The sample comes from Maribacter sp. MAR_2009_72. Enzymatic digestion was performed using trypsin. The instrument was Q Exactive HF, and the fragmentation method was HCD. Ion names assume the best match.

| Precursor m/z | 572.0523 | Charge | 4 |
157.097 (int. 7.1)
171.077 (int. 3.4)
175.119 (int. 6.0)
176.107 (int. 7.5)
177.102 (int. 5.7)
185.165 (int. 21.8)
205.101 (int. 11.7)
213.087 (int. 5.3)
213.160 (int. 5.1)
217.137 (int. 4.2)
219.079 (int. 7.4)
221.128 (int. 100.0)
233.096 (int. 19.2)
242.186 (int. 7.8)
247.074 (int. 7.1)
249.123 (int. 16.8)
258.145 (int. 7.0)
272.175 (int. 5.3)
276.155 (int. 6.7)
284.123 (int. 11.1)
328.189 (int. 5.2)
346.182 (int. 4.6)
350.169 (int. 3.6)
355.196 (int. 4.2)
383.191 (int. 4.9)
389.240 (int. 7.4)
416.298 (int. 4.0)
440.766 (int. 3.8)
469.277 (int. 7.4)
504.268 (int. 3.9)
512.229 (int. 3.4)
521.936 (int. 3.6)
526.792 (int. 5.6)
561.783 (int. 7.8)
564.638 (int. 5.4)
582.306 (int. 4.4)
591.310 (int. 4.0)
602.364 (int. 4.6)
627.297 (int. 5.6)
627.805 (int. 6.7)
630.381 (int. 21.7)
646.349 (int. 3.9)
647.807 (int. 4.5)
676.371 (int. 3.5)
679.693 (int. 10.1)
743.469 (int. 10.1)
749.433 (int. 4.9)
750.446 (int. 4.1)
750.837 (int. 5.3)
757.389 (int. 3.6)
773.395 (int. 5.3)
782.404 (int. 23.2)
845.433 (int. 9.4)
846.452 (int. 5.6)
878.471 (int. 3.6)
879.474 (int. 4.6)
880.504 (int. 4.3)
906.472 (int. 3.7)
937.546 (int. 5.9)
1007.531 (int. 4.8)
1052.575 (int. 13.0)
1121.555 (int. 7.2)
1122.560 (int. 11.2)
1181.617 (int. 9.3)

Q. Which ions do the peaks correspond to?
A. 276.16 y2; 389.24 y3; 630.38 y6; 743.47 y7; 440.77 y8^2+; 937.55 y9; 469.28 y9^2+; 1052.58 y10; 526.79 y10^2+; 1181.62 y11; 591.31 y11^2+; 676.37 y13^2+; 782.40 y15^2+; 521.94 y15^3+; 846.45 y16^2+; 564.64 y16^3+; 679.69 y19^3+; 249.12 b2; 350.17 b3; 258.15 y2-18; 582.31 y11-18^2+; 773.40 y15-18^2+; 221.13 a2; 205.10 internal-TM-28; 213.09 internal-PD; 233.10 internal-TM; 242.19 internal-IK; 284.12 internal-PDA; 346.18 internal-TMI; 383.19 internal-PDAV

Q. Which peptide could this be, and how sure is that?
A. TFTMIKPDAVEN(deam)GHIGAILEK
Conf.: 99%